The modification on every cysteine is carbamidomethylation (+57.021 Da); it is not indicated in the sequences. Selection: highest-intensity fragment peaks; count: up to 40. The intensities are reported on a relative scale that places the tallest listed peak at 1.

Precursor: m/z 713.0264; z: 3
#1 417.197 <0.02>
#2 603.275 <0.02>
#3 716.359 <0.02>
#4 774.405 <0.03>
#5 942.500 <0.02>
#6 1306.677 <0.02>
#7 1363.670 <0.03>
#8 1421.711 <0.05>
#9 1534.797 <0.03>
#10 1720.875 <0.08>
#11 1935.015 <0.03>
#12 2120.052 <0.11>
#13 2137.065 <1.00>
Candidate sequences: {"SDK[hydroxyisobutyryl]WIDIHNPATNEVVGR": "40%"}
Measured neutral mass: 2136.057 Da
Fragment assignments: 2137.065 -> precursor, 1720.875 -> y15, 1421.711 -> y13, 1935.015 -> y16, 1534.797 -> y14, 774.405 -> y7, 1363.670 -> b11, 417.197 -> b3, 1306.677 -> y12, 716.359 -> b5, 603.275 -> b4, 942.500 -> y9

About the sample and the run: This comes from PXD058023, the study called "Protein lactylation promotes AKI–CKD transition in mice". Source organism: Mus musculus. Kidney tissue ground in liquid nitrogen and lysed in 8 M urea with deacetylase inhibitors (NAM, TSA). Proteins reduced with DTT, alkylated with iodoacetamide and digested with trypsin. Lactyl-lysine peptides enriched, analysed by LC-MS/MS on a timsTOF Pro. Sample conditions: material: kidney. Digestion enzyme: trypsin. Spectra were acquired on timsTOF Pro. The software merged each recognised isotope cluster into one peak at charge 1.